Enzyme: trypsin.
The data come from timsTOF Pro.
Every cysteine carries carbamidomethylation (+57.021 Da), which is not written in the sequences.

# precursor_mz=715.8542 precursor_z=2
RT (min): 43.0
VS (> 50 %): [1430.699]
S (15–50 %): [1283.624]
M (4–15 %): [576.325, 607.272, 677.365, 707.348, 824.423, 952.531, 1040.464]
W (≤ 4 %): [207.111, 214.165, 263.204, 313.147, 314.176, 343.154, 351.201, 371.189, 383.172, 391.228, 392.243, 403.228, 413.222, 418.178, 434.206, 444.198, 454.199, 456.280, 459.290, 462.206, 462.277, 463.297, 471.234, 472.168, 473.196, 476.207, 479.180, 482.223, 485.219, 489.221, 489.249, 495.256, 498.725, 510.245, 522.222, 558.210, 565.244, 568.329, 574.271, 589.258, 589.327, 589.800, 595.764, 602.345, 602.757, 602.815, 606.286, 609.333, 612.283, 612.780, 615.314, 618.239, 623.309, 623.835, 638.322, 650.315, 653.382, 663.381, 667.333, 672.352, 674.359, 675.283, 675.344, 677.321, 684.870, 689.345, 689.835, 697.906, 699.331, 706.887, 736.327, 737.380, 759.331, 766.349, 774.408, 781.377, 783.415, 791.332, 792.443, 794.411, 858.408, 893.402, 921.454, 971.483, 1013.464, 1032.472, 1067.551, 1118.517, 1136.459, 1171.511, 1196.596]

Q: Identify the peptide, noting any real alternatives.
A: FSEDKFTNAMIK - 0.99

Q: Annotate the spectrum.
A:
- 462.28: y4
- 576.33: y5
- 677.37: y6
- 824.42: y7
- 952.53: y8
- 1067.55: y9
- 1196.60: y10
- 1283.62: y11
- 479.18: b4
- 607.27: b5
- 485.22: b8++
- 1040.46: b9
- 1171.51: b10
- 589.80: y10-H2O++
- 589.26: b5-H2O
- 736.33: b6-H2O
- 476.21: b8-H2O++
- 207.11: a2
- 707.35: parent-NH3++
- 1430.70: parent
- 418.18: TNAM internal
- 434.21: FTNA internal

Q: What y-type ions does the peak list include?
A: y4, y5, y6, y7, y8, y9, y10 and y11.

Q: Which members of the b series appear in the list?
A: b4, b5, b8, b9 and b10.